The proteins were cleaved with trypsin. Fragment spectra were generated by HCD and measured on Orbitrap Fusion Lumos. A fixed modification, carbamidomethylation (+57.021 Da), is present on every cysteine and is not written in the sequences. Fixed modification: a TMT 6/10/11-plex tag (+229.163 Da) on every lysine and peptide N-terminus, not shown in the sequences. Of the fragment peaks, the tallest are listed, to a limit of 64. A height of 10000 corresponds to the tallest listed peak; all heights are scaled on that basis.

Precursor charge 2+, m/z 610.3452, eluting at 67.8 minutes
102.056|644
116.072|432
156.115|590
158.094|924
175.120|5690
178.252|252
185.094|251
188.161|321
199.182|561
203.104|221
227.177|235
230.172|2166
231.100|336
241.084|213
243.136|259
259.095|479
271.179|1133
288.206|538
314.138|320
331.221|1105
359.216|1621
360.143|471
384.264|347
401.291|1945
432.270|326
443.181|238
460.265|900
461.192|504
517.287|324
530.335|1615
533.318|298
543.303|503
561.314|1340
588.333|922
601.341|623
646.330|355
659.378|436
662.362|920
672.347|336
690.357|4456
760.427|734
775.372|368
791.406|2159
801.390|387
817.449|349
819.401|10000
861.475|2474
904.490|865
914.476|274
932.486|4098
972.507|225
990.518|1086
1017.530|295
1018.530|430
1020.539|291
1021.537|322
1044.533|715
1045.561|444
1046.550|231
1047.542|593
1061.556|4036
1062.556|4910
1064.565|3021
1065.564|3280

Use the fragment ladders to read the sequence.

The 2+ precursor ion, m/z 610.3452, has neutral mass 1218.676 Da.

The y series goes from the C-terminus, and its starting value is water plus a proton (19.018):
y1 175.120: +156.102 = R
y2 288.206: +113.086 = L/I
y3 401.291: +113.085 = L/I
y4 530.335: +129.044 = E
y5 659.378: +129.043 = E
y6 760.427: +101.049 = T
y7 861.475: +101.048 = T
From the final y ion to the full peptide (MH+): 358.21 = E with the terminal +229.16

We read the b series from the N-terminus, starting from a proton (1.007):
b1 359.216: +358.209 = E with the terminal +229.16
b2 460.265: +101.049 = T
b3 561.314: +101.049 = T
b4 690.357: +129.043 = E
b5 819.401: +129.044 = E
b6 932.486: +113.085 = L/I
b7 1045.561: +113.075 = L/I
Going from the last b ion to the whole peptide (MH+ minus water): 156.11 = R

We match the spectrum to ETTEELIR, calculated mass 1218.666 Da. The steps do not tell L from I, so the letters chosen there are not shown by the ladders.

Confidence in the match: 0.99
Fragment assignments:
| m/z | ion |
|---|---|
| 819.401 | b5 |
| 175.120 | y1 |
| 690.357 | b4 |
| 932.486 | b6 |
| 861.475 | y7 |
| 230.172 | whole tag |
| 791.406 | a5 |
| 401.291 | y3 |
| 359.216 | b1 |
| 530.335 | y4 |
| 561.314 | b3 |
| 271.179 | y2-NH3 |
| 331.221 | a1 |
| 158.094 | y1-NH3 |
| 662.362 | a4 |
| 460.265 | b2 |
| 904.490 | a6 |
| 760.427 | y6 |
| 102.056 | E immonium |
| 601.341 | parent-H2O++ |
| 199.182 | internal LI-CO |
| 288.206 | y2 |
| 461.192 | internal TTEE |
| 543.303 | b3-H2O |
| 259.095 | internal EE |
| 360.143 | internal TEE |
| 1045.561 | b7 |
| 659.378 | y5 |
| 801.390 | b5-H2O |
| 384.264 | y3-NH3 |
| 231.100 | internal TE |
| 672.347 | b4-H2O |
| 432.270 | a2 |
| 533.318 | a3 |
| 914.476 | b6-H2O |
| 243.136 | internal EL |
| 185.094 | internal TT-H2O |
| 227.177 | internal LI |
| 203.104 | internal TT |
| 241.084 | internal EE-H2O |